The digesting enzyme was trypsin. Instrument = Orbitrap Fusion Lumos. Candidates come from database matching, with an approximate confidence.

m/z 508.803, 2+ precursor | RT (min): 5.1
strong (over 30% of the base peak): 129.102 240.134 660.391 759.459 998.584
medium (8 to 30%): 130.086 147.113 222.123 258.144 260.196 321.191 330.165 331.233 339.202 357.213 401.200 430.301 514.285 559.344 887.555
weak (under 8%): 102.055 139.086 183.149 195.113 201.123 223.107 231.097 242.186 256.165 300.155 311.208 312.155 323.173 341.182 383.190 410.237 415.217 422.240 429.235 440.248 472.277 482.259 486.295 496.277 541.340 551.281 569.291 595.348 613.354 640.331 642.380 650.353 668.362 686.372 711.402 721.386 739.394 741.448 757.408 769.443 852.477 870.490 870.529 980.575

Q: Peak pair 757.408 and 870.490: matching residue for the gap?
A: The observed gap, 113.082, agrees with the residue mass of leucine or isoleucine (L/I), 113.084.

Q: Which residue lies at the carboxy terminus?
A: Residue: lysine (K).

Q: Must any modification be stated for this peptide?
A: No modification to report.

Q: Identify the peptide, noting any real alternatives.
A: EKVTEVALK 0.99

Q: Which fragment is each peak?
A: 129.102 [y1-18], 759.459 [y7], 660.391 [y6], 240.134 [b2-18], 147.113 [y1], 331.233 [y3], 339.202 [b3-18], 430.301 [y4], 887.555 [y8], 260.196 [y2], 401.200 [int. TEVA], 357.213 [b3], 559.344 [y5], 130.086 [y1-17], 330.165 [int. VTE], 258.144 [b2], 739.394 [b7-18], 668.362 [b6-18], 870.529 [y8-17], 741.448 [y7-18], 429.235 [int. VTEV], 569.291 [b5-18], 312.155 [int. VTE-18], 440.248 [b4-18], 231.097 [int. TE], 757.408 [b7], 300.155 [int. EVA], 242.186 [y2-18], 852.477 [b8-18], 642.380 [y6-18], 201.123 [int. VT], 102.055 [a1], 686.372 [b6], 870.490 [b8]

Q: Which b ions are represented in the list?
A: b2, b3, b6, b7 and b8.

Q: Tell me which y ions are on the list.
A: y1, y2, y3, y4, y5, y6, y7 and y8.

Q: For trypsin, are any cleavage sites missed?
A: 1, C-terminal to K2.

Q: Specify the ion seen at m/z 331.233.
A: m/z 331.233 is assigned as y3, that is, the last 3 residues (ALK), charge 1+.